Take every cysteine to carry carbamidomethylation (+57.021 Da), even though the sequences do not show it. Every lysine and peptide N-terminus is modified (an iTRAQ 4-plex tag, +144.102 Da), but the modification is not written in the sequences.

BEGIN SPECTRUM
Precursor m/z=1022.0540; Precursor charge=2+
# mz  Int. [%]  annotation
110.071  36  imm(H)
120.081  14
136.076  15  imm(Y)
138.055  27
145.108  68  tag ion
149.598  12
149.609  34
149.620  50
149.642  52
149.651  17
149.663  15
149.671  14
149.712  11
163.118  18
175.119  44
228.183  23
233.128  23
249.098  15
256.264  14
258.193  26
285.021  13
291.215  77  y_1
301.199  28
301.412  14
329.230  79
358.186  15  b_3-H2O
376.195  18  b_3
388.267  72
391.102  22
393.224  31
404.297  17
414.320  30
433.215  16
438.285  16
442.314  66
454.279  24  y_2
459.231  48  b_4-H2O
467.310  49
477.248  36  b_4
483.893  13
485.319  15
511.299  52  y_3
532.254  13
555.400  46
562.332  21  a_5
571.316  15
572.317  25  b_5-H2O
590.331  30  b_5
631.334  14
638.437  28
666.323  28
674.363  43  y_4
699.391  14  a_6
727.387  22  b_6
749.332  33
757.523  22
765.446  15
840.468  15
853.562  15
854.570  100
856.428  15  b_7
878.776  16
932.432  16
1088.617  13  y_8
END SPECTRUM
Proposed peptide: GSSTLHEVTTIVYGYK
Assignment confidence: secure
Other contenders: -
Formula: C87[13C]6H147N21[15N]2O28 | Error: +0.3 ppm | Share of listed intensity explained: 31% | Bonds covered: 10 of 15 | Order taken from the database: G1-S3, T9-V12

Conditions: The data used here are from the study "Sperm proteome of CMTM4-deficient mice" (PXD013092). The origin of the sample is Mus musculus. Experimental condition: material: sperm; itraq mix: Cmtm4 knockout and wild type. Proteolytic enzyme: trypsin. The peptides were measured on Q Exactive.